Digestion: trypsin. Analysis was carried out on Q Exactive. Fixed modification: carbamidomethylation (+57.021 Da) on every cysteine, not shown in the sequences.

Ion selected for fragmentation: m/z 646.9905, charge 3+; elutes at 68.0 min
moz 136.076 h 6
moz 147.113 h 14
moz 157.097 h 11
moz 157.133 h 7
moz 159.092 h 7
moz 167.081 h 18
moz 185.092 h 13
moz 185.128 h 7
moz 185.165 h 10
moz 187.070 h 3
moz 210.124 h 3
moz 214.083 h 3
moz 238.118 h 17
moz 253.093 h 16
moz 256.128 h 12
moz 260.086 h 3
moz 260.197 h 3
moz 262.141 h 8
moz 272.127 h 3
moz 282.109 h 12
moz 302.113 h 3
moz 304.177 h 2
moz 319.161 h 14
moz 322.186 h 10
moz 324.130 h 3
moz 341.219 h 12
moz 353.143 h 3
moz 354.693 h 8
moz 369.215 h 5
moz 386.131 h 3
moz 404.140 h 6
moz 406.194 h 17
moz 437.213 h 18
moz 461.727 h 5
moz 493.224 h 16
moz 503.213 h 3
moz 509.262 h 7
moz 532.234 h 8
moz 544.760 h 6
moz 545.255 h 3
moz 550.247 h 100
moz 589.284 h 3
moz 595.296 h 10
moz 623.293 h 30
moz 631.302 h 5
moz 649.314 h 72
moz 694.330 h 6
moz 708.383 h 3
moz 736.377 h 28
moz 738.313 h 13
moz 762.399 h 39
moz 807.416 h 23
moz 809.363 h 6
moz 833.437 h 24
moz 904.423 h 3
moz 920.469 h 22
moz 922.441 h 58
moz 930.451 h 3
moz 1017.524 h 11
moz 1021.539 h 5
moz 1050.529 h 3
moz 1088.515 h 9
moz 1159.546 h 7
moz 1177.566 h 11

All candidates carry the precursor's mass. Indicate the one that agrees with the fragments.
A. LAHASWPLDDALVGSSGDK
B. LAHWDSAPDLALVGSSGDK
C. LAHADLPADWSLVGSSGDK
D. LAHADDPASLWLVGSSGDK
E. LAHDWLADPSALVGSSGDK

LAHDWLADPSALVGSSGDK, listed as E. Per candidate, the matched b and y ions number 13 for A, 14 for B, 12 for C, 12 for D and 22 for E.

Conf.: very strong
Ions assigned: y1 (147.113); int. VG (157.097); a2 (157.133); W immonium (159.092); int. PS-H2O (167.081); int. PS (185.092); b2 (185.128); int. AD (187.070); int. PSA-H2O (238.118); int. HD (253.093); int. PSA (256.128); int. SGD (260.086); y2 (262.141); int. DW (302.113); b3-H2O (304.177); y3 (319.161); b3 (322.186); int. AHD (324.130); int. ALVG (341.219); int. PSAL (369.215); y4 (406.194); b4 (437.213); b8++ (461.727); y5 (493.224); y11++ (509.262); y6-H2O (532.234); b10-H2O++ (544.760); y6 (550.247); b11++ (589.284); a5 (595.296); b5 (623.293); y7-H2O (631.302); y7 (649.314); a6 (708.383); b6 (736.377); y8 (762.399); b7 (807.416); y9 (833.437); b8-H2O (904.423); y10 (920.469); b8 (922.441); y11 (1017.524); b10-H2O (1088.515); b11-H2O (1159.546); b11 (1177.566)